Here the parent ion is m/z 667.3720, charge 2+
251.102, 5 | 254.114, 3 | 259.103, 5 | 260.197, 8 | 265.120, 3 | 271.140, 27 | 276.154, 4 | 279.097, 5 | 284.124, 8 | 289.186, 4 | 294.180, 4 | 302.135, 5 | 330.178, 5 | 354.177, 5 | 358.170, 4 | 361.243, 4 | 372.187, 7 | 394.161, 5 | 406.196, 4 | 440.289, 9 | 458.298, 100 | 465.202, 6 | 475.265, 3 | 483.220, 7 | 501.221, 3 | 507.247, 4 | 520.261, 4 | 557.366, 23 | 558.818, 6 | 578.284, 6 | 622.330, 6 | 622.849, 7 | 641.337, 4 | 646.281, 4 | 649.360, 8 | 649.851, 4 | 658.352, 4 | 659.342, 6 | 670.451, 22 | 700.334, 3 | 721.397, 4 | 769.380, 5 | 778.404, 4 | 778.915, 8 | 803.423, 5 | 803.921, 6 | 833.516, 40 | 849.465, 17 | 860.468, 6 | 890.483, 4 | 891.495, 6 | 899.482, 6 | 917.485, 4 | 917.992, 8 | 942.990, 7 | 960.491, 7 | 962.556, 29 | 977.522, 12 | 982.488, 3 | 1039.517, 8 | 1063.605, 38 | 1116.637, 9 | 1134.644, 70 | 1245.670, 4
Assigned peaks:
260.197: y2
361.243: y3
458.298: y4
557.366: y5
670.451: y6
833.516: y7
962.556: y8
1063.605: y9
1134.644: y10
271.140: b3
372.187: b4
440.289: y4-H2O
1116.637: y10-H2O
558.818: y10-H2O++
1245.670: y11-NH3
622.849: y11-H2O++
254.114: b3-NH3
354.177: b4-H2O
483.220: b5-H2O
646.281: b6-H2O
284.124: int. ATE-H2O
302.135: int. ATE
394.161: int. TEY
406.196: int. EYI
507.247: int. TEYI
Top candidate: AQATEYIVPTLK
Estimated confidence: confident, 99%
Chemical formula: C61H100N14O19
Mass error: +0.4 ppm
Intensity explained: 68%
Cleavages seen: 9 of 11
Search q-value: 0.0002
Protein: cytochrome-c oxidase (coxB, Q1CZF2)
Position in protein: 57-68
Organism: Myxococcus xanthus
Specificity: one end was not made by the enzyme

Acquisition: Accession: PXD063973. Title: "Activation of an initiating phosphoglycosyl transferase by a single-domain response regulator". The analysed material came from Myxococcus xanthus DK 1622. The proteins were cleaved with trypsin. MS/MS on Orbitrap Exploris 480, fragmentation by HCD.